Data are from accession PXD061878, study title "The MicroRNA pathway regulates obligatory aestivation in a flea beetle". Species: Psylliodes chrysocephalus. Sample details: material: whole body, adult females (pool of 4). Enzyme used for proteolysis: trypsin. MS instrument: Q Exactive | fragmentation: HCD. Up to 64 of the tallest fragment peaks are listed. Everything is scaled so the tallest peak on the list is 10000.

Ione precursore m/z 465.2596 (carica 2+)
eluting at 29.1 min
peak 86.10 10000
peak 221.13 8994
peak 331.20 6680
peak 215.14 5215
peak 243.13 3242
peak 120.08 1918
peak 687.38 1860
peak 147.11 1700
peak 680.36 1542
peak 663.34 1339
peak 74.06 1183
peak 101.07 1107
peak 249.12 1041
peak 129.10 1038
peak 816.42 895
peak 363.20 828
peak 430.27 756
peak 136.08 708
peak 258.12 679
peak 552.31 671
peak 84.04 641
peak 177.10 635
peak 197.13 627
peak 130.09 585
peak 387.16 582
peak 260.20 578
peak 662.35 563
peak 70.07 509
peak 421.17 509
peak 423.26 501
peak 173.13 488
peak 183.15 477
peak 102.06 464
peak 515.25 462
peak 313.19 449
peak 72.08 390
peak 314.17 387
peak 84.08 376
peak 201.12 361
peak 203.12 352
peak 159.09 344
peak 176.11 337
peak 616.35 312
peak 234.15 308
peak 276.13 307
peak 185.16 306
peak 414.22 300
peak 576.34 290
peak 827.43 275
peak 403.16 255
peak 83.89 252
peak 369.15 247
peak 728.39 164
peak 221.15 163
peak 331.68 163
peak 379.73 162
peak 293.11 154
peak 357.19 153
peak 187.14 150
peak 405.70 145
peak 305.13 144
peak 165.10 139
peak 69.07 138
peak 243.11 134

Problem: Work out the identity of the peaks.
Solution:
mz,ion
70.07,P immonium
72.08,V immonium
84.04,E-18 immonium
84.08,K-17 immonium
86.10,L/I immonium
102.06,E immonium
129.10,y1-18
130.09,y1-17
147.11,y1
159.09,W immonium
197.13,internal VP
215.14,a2
234.15,y2
243.13,b2
258.12,internal AW
313.19,y3-18
314.17,b3
331.20,y3
357.19,internal AWV
369.15,internal EAW-18
387.16,internal EAW
430.27,y4
616.35,y5
687.38,y6
816.42,y7

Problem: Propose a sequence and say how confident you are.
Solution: IEAWVPSK
Reliability: 0.99